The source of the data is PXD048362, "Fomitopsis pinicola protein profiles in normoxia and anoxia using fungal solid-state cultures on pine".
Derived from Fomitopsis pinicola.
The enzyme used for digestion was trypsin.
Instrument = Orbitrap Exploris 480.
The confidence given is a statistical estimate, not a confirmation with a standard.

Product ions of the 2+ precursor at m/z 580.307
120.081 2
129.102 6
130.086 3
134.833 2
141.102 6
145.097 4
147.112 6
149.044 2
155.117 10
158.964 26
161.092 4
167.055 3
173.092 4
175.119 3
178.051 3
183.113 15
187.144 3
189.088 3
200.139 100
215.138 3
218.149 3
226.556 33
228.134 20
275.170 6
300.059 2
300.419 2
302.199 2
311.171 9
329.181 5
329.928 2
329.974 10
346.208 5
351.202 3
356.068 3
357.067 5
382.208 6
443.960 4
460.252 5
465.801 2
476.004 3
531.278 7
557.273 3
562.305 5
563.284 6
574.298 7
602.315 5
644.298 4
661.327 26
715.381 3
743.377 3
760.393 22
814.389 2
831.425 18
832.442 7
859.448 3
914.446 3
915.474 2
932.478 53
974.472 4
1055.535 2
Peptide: NITAVSNNAGAK
Reliability: firm
Modifications: none | Calculated monoisotopic mass: 1158.5993 Da | Neutral mass: 1158.599 Da | Residues whose order the peaks leave open: N1-I2
Assignments: a2 = 200.139; y10 = 932.478; y7 = 661.327; y8 = 760.393; b2 = 228.134; y9 = 831.425; b3-H2O = 311.171; y6 = 574.298; b4-H2O = 382.208; y3 = 275.170; y1 = 147.112; y1-H2O = 129.102; y5 = 460.252; y4 = 346.208; b3 = 329.181; int TA = 173.092; int TA-CO = 145.097; y7-NH3 = 644.298; y6-NH3 = 557.273; y8-NH3 = 743.377; y1-NH3 = 130.086; y2 = 218.149; int IT = 215.138; int IT-CO = 187.144